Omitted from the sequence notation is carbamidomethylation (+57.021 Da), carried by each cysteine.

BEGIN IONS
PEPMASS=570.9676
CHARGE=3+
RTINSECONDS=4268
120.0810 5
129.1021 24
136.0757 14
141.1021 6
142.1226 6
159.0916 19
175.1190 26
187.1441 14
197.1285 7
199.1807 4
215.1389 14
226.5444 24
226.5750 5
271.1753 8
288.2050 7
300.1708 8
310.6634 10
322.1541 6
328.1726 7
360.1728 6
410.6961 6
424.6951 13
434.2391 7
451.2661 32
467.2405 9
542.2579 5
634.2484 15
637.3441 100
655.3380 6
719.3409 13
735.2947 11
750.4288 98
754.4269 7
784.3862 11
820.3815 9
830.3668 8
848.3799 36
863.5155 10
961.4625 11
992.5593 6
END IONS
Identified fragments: [(175.1190, "y1"), (288.2050, "y2"), (451.2661, "y3"), (637.3441, "y4"), (750.4288, "y5"), (863.5155, "y6"), (992.5593, "y7"), (215.1389, "b2"), (719.3409, "b7"), (360.1728, "b7²⁺"), (848.3799, "b8"), (424.6951, "b8²⁺"), (961.4625, "b9"), (271.1753, "y2-NH3"), (434.2391, "y3-NH3"), (310.6634, "y4-NH3²⁺"), (197.1285, "b2-H2O"), (655.3380, "b7-CH4SO"), (784.3862, "b8-CH4SO"), (830.3668, "b8-H2O"), (187.1441, "a2"), (820.3815, "a8"), (300.1708, "internal IW"), (136.0757, "immonium Y"), (159.0916, "immonium W")]
Sequence: LTKDGGM(+15.99)EIIWYLR
Assignment confidence: firm
Alternative assignments: none close
Formula: C78H123N19O22S
Calculated monoisotopic mass: 1709.8811 Da
Precursor mass error: -0.1 ppm
Bond coverage: 8 of 13
Protein's organism: Fervidobacterium pennivorans
Neutral mass: 1709.881 Da

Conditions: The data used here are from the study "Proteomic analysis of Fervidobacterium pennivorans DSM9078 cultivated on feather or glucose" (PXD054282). The sample was taken from Fervidobacterium pennivorans DSM 9078. Conditions of this sample: strain: DSM 9078; genome: CP003260. Digestion: trypsin. Spectra were acquired on Orbitrap Exploris 480.